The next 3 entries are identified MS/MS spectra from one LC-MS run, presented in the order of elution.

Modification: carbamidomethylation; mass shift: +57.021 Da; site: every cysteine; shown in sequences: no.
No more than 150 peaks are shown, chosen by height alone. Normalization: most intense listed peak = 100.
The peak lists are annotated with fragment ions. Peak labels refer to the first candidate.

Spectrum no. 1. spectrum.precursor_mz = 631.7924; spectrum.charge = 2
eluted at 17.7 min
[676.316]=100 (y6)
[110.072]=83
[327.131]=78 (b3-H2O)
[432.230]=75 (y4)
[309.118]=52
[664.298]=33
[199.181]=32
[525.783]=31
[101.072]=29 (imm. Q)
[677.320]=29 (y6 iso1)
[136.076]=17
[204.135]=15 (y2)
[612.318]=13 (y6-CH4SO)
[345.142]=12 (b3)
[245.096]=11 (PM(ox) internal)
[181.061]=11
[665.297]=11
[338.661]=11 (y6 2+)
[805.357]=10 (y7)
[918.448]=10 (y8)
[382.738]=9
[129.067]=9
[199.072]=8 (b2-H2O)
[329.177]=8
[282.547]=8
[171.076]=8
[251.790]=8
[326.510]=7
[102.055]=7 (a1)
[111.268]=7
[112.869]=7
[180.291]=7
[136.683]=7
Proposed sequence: ESQLEPM(ox)PMGK 0.98
Modifications: oxidation on M7

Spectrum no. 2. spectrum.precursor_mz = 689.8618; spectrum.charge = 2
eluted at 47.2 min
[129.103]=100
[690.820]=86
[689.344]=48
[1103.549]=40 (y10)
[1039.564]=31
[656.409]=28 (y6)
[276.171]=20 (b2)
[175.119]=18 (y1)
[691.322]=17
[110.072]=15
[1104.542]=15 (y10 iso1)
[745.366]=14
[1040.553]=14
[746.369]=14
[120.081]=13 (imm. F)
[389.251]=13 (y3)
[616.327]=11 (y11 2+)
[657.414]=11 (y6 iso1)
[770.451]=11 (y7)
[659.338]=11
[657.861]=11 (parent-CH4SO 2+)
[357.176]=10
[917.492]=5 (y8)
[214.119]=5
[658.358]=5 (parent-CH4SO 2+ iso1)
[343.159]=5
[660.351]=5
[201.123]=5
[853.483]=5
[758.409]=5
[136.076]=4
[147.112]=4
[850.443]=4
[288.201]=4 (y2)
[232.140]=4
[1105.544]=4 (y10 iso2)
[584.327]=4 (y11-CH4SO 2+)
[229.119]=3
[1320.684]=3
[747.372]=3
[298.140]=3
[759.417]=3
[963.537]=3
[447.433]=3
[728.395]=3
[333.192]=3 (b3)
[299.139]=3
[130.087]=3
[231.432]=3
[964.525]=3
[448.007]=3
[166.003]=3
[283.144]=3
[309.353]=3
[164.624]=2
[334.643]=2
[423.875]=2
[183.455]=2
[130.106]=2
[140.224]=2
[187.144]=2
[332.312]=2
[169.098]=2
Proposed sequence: FKGEM(ox)NPGITLR 0.99
Modifications: oxidation on M5

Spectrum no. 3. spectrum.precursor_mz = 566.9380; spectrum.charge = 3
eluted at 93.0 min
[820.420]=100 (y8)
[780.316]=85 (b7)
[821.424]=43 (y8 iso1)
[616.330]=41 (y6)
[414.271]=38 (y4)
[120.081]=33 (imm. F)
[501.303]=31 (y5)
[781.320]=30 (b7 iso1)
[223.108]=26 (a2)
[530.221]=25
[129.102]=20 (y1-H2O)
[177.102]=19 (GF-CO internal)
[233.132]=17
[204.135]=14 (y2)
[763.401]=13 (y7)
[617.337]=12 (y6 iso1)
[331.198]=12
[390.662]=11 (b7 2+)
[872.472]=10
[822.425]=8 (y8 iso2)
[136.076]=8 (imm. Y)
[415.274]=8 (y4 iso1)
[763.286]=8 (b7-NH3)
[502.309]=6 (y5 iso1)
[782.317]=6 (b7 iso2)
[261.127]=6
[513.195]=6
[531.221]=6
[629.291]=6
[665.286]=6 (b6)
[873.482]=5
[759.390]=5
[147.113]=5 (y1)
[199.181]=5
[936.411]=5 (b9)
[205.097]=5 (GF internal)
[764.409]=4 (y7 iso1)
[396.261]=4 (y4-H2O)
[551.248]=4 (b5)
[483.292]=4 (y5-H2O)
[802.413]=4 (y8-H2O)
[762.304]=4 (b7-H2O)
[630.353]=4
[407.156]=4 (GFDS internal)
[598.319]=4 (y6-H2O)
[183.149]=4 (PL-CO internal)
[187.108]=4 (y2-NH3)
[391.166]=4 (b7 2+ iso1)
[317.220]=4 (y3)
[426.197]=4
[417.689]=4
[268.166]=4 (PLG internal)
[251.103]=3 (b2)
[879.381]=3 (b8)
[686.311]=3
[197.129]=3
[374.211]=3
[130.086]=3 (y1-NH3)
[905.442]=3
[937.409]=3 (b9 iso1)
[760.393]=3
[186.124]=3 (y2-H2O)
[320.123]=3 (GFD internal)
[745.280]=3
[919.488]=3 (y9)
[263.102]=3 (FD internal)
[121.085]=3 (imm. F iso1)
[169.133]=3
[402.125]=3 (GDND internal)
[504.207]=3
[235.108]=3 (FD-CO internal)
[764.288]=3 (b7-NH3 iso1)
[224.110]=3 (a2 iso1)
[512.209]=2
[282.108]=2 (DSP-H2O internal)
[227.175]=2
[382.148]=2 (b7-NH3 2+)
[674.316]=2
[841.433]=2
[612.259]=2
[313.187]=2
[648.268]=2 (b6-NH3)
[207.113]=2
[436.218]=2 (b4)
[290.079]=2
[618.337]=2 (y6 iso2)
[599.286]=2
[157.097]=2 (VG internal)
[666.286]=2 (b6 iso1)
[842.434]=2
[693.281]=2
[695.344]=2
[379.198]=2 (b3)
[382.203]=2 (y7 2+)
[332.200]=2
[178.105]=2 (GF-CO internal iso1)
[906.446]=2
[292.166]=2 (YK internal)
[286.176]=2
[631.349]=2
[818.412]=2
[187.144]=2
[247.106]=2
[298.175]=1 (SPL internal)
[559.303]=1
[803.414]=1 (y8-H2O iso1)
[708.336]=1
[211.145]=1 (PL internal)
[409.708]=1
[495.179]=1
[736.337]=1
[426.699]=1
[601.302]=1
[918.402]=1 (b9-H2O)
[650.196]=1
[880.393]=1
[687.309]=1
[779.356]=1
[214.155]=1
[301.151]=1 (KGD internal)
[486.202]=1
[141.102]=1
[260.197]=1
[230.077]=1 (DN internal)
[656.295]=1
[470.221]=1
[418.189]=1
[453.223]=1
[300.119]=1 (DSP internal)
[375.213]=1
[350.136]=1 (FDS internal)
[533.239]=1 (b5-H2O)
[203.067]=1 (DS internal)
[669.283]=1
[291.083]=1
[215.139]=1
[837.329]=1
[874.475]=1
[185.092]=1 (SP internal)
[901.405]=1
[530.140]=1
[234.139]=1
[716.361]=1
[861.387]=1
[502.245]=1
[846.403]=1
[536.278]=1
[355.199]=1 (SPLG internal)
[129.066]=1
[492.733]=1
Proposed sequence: SYKGDNDVGFDSPLGK 0.99
Modifications: none

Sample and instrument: The sample: organism: Helicobacter pylori. The digesting enzyme was trypsin.